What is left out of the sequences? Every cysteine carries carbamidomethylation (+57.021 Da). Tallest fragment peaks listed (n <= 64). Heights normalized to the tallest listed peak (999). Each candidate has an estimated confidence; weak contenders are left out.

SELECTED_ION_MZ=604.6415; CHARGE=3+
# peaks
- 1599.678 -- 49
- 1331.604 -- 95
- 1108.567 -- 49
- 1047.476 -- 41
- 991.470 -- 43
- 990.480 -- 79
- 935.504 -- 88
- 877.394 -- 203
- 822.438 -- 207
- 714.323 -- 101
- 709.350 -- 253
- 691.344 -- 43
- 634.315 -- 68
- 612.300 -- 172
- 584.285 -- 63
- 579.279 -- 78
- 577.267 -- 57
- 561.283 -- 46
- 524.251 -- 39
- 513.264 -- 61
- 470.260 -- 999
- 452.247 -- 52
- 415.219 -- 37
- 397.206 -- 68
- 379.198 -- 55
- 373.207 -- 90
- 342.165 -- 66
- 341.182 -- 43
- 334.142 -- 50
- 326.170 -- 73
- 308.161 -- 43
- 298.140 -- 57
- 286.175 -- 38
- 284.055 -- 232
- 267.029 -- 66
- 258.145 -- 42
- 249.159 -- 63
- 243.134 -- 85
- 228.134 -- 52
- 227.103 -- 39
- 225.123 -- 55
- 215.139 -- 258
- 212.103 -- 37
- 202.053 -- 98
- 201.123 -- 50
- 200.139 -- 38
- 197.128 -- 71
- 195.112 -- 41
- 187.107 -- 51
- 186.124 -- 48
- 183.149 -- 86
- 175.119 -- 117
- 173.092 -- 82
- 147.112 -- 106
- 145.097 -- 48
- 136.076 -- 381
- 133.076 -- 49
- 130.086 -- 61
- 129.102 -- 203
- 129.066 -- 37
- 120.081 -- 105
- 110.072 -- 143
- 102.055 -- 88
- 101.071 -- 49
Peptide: GKEPEAPILYEDPPEK
How sure: very high
Could also be: -
Calculated mass: 1810.8989 Da
Precursor mass error: +2.1 ppm
Bond coverage: 9 of 15
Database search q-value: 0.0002
Source protein: DNA repair nuclease APEX1 (apex1, A0MTA1)
Organism: Danio rerio
Residues the ladder does not order: G1-K2, E3-A6, E11-D12, P14-E15
Fragment ions:
ion	m/z
y4	470.260
imm. Y	136.076
b7	709.350
b8	822.438
y7	877.394
y1-H2O	129.102
b6	612.300
y1	147.112
y6	714.323
y3	373.207
imm. E	102.055
y8	990.480
y1-NH3	130.086
b3-NH3	298.140
y4-H2O	452.247
y3 2+	187.107
b2	186.124
b7-H2O	691.344
y2-H2O	258.145
internal PP	195.112
internal EP	227.103

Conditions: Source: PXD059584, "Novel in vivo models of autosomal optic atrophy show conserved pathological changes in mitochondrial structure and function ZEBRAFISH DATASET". Organism of origin: Danio rerio. Sample conditions: material: larval heads. Enzymatic digestion was performed using trypsin. Spectra from Q Exactive. Fragment m/z values are singly charged equivalents where a charge could be assigned, and as recorded otherwise.